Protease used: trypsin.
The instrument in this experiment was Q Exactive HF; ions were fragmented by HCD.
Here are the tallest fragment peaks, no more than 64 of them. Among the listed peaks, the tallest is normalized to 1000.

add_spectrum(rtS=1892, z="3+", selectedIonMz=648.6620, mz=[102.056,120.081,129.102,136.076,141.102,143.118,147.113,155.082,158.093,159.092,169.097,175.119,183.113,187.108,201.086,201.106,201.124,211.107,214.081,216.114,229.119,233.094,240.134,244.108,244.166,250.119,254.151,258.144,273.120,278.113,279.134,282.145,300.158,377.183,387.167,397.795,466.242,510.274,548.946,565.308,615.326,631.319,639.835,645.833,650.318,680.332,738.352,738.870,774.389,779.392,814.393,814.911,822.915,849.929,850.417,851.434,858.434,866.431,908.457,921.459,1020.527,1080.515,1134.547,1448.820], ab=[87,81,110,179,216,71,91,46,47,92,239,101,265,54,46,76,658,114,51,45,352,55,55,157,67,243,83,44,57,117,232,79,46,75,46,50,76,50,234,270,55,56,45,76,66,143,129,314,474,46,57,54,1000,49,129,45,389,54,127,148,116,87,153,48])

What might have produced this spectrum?
EVAPAWRPNGSVDVQYR
Reliability: firm, 99%
Alternatives: n/a

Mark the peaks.
822.915 (y14^2+), 201.124 (a2), 774.389 (y13^2+), 858.434 (y15^2+), 229.119 (b2), 738.870 (y12^2+), 565.308 (y4), 169.097 (int(AP)), 548.946 (y14^3+), 141.102 (int(AP-CO)), 136.076 (imm. Y), 1134.547 (y10), 680.332 (y5), 211.107 (b2-H2O), 175.119 (y1), 159.092 (imm. W), 102.056 (a1), 282.145 (b3-H2O), 466.242 (y3), 645.833 (y11^2+), 814.393 (y14-NH3^2+), 240.134 (int(APA)), 187.108 (int(SV)), 866.431 (y7), 849.929 (y15-NH3^2+), 158.093 (y1-NH3), 300.158 (b3), 779.392 (y6)